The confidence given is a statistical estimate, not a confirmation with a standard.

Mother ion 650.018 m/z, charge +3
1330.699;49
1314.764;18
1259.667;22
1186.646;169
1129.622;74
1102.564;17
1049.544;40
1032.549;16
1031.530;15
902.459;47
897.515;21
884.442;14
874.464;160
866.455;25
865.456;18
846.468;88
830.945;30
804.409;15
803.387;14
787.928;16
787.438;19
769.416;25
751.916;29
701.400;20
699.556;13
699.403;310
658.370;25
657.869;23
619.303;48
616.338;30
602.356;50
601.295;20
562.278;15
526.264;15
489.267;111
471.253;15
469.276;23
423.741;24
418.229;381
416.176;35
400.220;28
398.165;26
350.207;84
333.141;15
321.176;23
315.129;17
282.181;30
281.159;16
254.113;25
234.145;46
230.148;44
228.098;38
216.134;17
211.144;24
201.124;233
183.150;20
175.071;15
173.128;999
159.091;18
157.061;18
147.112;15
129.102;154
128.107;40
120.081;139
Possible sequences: {"TVSSASTKGPSVFPLAPSSK": "99%"}
Bond coverage: 16 of 19
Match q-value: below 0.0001
From protein: Immunoglobulin gamma-1 heavy chain (P0DOX5)
Position in protein: 116-135
Cleavage: one end was not made by the enzyme
Residues the ladder does not order: S6-T7, P10-V12
Ions assigned:
  120.081 F immonium
  129.102 y1-H2O
  147.112 y1
  157.061 int. SS-H2O
  173.128 a2
  175.071 int. SS
  183.150 int. PL-CO
  201.124 b2
  211.144 int. PL
  216.134 y2-H2O
  230.148 int. TK
  234.145 y2
  282.181 int. PLA
  321.176 y3
  333.141 int. SSAS
  350.207 y7²⁺
  400.220 y4-H2O
  418.229 y4
  423.741 y8²⁺
  471.253 y5-H2O
  489.267 y5
  602.356 y6
  616.338 y19³⁺
  657.869 y13²⁺
  658.370 y13²⁺ 13C
  699.403 y7
  751.916 y15²⁺
  787.438 y16²⁺
  830.945 y17²⁺
  846.468 y8
  865.456 y18-H2O²⁺
  874.464 y18²⁺
  1102.564 b12
  1129.622 y11
  1186.646 y12

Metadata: The biological material was derived from Homo sapiens. Recorded for this sample: material: L-PRF conditioned medium; extract: conditioned medium, 3 kDa ultrafiltration. Protease used: trypsin. The fragmentation method was HCD, and the measurements were made on LTQ Orbitrap Elite.